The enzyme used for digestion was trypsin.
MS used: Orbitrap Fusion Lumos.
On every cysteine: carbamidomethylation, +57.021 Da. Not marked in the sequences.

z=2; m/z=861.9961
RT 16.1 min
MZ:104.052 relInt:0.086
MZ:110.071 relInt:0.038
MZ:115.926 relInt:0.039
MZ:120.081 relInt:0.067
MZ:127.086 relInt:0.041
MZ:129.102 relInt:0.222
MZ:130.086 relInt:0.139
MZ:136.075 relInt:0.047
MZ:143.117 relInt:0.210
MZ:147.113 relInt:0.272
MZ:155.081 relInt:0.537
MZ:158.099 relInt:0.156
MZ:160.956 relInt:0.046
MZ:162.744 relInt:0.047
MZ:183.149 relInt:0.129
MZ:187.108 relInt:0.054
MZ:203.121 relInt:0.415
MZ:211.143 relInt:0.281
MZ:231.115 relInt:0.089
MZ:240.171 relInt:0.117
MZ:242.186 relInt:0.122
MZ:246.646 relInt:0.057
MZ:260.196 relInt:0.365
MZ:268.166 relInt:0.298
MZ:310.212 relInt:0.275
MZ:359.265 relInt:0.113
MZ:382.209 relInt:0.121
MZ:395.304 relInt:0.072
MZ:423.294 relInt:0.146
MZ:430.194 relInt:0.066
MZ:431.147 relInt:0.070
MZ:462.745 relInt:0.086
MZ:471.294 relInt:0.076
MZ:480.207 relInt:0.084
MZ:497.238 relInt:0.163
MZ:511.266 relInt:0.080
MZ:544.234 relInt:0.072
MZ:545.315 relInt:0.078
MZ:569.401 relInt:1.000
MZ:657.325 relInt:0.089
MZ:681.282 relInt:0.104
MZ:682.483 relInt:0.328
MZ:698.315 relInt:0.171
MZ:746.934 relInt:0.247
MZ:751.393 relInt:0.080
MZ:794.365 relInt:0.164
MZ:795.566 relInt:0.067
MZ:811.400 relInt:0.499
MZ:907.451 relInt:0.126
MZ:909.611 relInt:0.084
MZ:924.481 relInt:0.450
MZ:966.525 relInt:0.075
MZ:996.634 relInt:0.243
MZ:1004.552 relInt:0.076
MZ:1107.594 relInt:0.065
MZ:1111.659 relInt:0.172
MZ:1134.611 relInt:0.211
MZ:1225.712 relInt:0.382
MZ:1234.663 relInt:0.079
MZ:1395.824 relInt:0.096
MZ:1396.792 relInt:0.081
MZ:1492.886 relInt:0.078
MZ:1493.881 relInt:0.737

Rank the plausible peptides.
#1 MVPGINDSNILPLVLK (prob. 99%)

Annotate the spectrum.
104.052 -> immonium M; 129.102 -> y1-H2O; 130.086 -> y1-NH3; 147.113 -> y1; 203.121 -> a2; 231.115 -> b2; 242.186 -> y2-H2O; 260.196 -> y2; 268.166 -> internal PGI; 310.212 -> internal PLV; 359.265 -> y3; 382.209 -> internal PGIN; 423.294 -> internal LPLV; 430.194 -> internal INDS; 497.238 -> internal PGIND; 569.401 -> y5; 682.483 -> y6; 746.934 -> y14^2; 795.566 -> y7; 909.611 -> y8; 996.634 -> y9; 1111.659 -> y10; 1225.712 -> y11; 1395.824 -> y13; 1492.886 -> y14

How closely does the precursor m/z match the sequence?
Theory gives m/z 861.9948; the error is then +1.5 ppm.